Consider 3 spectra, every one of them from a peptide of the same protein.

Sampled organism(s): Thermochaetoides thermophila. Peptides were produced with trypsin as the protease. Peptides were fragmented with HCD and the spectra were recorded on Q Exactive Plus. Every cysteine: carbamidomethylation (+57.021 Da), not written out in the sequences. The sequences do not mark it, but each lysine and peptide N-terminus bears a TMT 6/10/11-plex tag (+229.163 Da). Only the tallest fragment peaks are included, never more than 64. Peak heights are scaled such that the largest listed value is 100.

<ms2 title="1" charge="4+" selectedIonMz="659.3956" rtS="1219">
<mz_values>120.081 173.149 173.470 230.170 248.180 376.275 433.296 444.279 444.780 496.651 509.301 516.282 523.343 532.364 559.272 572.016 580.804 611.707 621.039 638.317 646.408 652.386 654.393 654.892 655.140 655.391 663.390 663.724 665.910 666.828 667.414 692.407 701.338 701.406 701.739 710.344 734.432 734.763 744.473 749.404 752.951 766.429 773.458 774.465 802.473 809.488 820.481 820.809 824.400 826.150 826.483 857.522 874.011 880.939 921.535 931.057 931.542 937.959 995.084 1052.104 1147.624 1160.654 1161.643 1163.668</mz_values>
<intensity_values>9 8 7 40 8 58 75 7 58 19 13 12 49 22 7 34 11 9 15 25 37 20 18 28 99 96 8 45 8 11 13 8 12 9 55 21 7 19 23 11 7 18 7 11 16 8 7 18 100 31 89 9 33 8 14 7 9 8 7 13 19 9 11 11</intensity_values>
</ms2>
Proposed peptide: SKVDELKPEFQNVGK
Match confidence: 99%
What each peak is:
- 120.081: F immonium
- 230.170: tag ion
- 376.275: y1
- 433.296: y2
- 444.780: b4++
- 496.651: b7+++
- 509.301: b5++
- 532.364: y3
- 572.016: b9+++
- 621.039: b10+++
- 646.408: y4
- 654.892: prec-H2O++++
- 655.140: prec-NH3++++
- 655.391: prec-NH3++++ M+1
- 663.724: b11+++
- 701.406: KVDE internal
- 701.739: b12+++
- 734.763: b13+++
- 744.473: b7++
- 752.951: y9++
- 773.458: y14+++
- 774.465: y5
- 809.488: y10++
- 857.522: b9++
- 874.011: y11++
- 921.535: y6
- 931.057: b10++
- 995.084: b11++
- 1052.104: b12++
- 1147.624: y8

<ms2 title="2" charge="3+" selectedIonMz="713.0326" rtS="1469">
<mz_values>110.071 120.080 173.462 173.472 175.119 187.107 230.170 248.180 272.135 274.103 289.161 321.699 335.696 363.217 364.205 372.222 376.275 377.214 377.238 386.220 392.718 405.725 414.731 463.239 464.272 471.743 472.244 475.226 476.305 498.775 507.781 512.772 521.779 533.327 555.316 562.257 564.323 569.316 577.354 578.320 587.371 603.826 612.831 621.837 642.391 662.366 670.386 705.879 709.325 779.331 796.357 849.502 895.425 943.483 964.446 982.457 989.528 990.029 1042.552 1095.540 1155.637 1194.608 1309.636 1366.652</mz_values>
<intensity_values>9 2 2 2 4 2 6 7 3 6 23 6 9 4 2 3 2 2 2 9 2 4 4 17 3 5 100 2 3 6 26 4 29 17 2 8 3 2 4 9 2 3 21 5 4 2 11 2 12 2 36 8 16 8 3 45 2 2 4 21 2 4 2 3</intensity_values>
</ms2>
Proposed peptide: FVGHTGDVLSVSFSADNR
Match confidence: 99%
What each peak is:
- 110.071: H immonium
- 120.080: F immonium
- 175.119: y1
- 187.107: SV internal
- 230.170: tag ion
- 272.135: y2-NH3
- 274.103: TGD internal
- 289.161: y2
- 335.696: b4++
- 377.214: b5-H2O++
- 377.238: b1
- 386.220: b5++
- 405.725: b6-H2O++
- 414.731: b6++
- 463.239: b7-H2O++
- 472.244: b7++
- 475.226: y4
- 476.305: b2
- 512.772: b8-H2O++
- 521.779: b8++
- 533.327: b3
- 562.257: y5
- 569.316: b9-H2O++
- 578.320: b9++
- 612.831: b10-H2O++
- 621.837: b10++
- 642.391: a4
- 662.366: b11-H2O++
- 670.386: b4
- 705.879: b12-H2O++
- 709.325: y6
- 779.331: y7-NH3
- 796.357: y7
- 895.425: y8
- 943.483: b7
- 964.446: y9-H2O
- 982.457: y9
- 1042.552: b8
- 1095.540: y10
- 1155.637: b9
- 1194.608: y11
- 1309.636: y12
- 1366.652: y13

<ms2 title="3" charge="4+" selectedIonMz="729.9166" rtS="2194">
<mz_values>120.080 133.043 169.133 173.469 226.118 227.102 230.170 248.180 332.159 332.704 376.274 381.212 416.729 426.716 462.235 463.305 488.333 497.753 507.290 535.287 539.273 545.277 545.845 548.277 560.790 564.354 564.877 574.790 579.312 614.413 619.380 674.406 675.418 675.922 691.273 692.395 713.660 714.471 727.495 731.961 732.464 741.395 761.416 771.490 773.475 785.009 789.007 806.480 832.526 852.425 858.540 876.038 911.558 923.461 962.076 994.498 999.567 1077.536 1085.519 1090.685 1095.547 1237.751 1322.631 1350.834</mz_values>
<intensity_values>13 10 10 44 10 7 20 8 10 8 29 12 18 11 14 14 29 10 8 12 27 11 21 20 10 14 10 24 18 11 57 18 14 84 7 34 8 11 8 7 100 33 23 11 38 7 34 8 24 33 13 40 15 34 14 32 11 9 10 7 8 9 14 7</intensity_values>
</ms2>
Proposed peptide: YWLCAATASSIIIFDLEKK
Match confidence: 99%
What each peak is:
- 120.080: F immonium
- 133.043: C(cam) immonium
- 230.170: tag ion
- 376.274: y1
- 488.333: y4++
- 545.845: y5++
- 579.312: b2
- 619.380: y6++
- 675.922: y7++
- 692.395: b3
- 732.464: y8++
- 789.007: y9++
- 832.526: y10++
- 852.425: b4
- 876.038: y11++
- 911.558: y12++
- 923.461: b5
- 962.076: y13++
- 994.498: b6
- 1077.536: b7-H2O
- 1090.685: y5
- 1095.547: b7
- 1237.751: y6
- 1322.631: b10-H2O
- 1350.834: y7

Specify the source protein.
Putative guanine nucleotide-binding protein (CTHT_0047160, G0S9U0, Chaetomium thermophilum).

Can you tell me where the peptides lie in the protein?
FVGHTGDVLSVSFSADNR (101-118), YWLCAATASSIIIFDLEKK (246-264), SKVDELKPEFQNVGK (265-279).

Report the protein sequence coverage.
16%, that is 52 of 316 residues.